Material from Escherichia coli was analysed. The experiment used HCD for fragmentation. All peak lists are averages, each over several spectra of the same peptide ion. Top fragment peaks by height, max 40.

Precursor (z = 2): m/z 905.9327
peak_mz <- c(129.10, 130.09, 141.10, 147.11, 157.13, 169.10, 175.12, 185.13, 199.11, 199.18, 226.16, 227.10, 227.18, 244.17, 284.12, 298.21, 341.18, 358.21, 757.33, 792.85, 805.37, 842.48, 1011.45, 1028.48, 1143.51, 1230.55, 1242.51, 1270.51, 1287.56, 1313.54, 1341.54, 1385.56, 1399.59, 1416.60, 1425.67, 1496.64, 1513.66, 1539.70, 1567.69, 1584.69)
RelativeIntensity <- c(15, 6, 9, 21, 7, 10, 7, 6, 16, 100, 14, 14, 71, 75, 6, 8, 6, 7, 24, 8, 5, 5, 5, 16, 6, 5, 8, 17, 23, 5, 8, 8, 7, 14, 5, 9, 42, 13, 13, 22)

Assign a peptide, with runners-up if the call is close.
- IIAPEGSDNAFQTSNPK and a sodium ion in place of a proton (+21.982 Da), position not fixed by the fragments, probability 0.99

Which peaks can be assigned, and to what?
157.13 (int IA-CO), 169.10 (y1), 185.13 (int IA), 199.11 (int PE-CO), 199.18 (a2), 227.10 (int PE), 227.18 (b2), 284.12 (int PEG), 298.21 (b3), 757.33 (y14++), 792.85 (y15++), 1011.45 (y9-NH3), 1028.48 (y9), 1143.51 (y10), 1230.55 (y11), 1287.56 (y12), 1399.59 (y13-NH3), 1416.60 (y13), 1496.64 (y14-NH3), 1513.66 (y14), 1584.69 (y15)

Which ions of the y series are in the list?
y1, y9, y10, y11, y12, y13, y14 and y15.